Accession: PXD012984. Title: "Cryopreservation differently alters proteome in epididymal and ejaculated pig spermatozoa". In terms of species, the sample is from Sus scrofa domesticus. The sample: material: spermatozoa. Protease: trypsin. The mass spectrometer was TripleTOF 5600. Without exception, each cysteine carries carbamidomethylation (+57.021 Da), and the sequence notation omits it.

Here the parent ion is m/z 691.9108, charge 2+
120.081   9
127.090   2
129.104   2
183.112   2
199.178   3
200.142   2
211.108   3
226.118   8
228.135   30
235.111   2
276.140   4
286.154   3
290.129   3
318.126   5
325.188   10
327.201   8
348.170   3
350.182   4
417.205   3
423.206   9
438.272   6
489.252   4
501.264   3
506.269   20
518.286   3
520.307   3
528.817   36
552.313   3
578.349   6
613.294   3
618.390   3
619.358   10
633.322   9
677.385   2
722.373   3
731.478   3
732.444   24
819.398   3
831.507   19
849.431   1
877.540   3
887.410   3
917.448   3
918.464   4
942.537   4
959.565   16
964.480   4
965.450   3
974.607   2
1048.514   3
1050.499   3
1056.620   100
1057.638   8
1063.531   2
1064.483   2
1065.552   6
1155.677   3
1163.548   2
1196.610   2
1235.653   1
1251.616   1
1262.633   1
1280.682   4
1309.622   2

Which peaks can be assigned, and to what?
1056.620 y9; 528.817 y9^2; 228.135 b2; 732.444 y6; 506.269 y4; 831.507 y7; 959.565 y8; 325.188 internal-VPQ; 619.358 y5; 120.081 immonium F; 327.201 b3; 226.118 internal-PQ; 578.349 y10^2; 438.272 internal-PQVL; 489.252 y4-NH3; 942.537 y8-NH3; 877.540 b8; 520.307 y9-NH3^2; 1155.677 y10; 552.313 b5; 211.108 b2-NH3; 974.607 b9; 200.142 a2

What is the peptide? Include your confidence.
LNVPQVLLPFSR
Chance of being right: 0.99